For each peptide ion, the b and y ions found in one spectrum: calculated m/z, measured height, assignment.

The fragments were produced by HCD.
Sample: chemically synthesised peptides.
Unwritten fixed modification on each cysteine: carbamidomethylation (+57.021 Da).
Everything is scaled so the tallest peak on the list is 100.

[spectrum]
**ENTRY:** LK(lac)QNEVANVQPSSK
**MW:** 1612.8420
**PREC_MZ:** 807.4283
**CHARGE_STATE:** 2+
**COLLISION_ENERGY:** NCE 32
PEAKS
147.113 = 5 y1; 234.145 = 8 y2; 314.207 = 90 b2; 321.177 = 21 y3; 418.230 = 100 y4;
442.266 = 9 b3; 546.288 = 17 y5; 556.309 = 2 b4; 645.357 = 21 y6; 647.344 = 3 b11^2+;
685.352 = 10 b5; 750.886 = 10 y13^2+; 759.400 = 13 y7; 784.420 = 8 b6; 830.437 = 39 y8;
855.457 = 4 b7; 929.505 = 23 y9; 1058.548 = 11 y10; 1068.568 = 2 b9; 1172.591 = 49 y11;
1196.627 = 14 b10; 1300.649 = 15 y12; 1380.712 = 2 b12

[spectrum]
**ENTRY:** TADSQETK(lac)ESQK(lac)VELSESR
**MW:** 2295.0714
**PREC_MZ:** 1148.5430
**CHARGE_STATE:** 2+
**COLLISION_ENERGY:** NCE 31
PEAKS
173.092 = 21 b2; 175.119 = 18 y1; 262.151 = 23 y2; 288.119 = 11 b3; 375.151 = 16 b4;
391.194 = 33 y3; 478.226 = 100 y4; 503.210 = 12 b5; 591.310 = 64 y5; 632.252 = 16 b6;
720.352 = 95 y6; 733.300 = 26 b7; 782.397 = 7 y12^2+; 819.421 = 51 y7; 933.416 = 8 b8;
1017.971 = 2 b17^2+; 1019.537 = 32 y8; 1062.459 = 11 b9; 1147.595 = 9 y9; 1234.627 = 67 y10;
1363.670 = 44 y11; 1477.665 = 2 b12; 1563.786 = 19 y12; 1664.834 = 5 y13; 1705.776 = 7 b14;
1793.876 = 27 y14; 1818.860 = 3 b15

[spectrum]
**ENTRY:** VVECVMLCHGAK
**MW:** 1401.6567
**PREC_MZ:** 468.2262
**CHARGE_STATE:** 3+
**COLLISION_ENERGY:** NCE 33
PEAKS
138.089 = 1 y3^2+; 147.113 = 24 y1; 199.144 = 28 b2; 218.150 = 6 y2; 275.171 = 25 y3;
328.187 = 2 b3; 343.176 = 2 y6^2+; 408.696 = 13 y7^2+; 412.230 = 46 y4; 458.231 = 6 y8^2+;
488.217 = 5 b4; 538.246 = 7 y9^2+; 572.261 = 59 y5; 602.767 = 4 y10^2+; 685.345 = 66 y6;
816.385 = 100 y7; 915.454 = 46 y8; 1075.484 = 16 y9; 1204.527 = 3 y10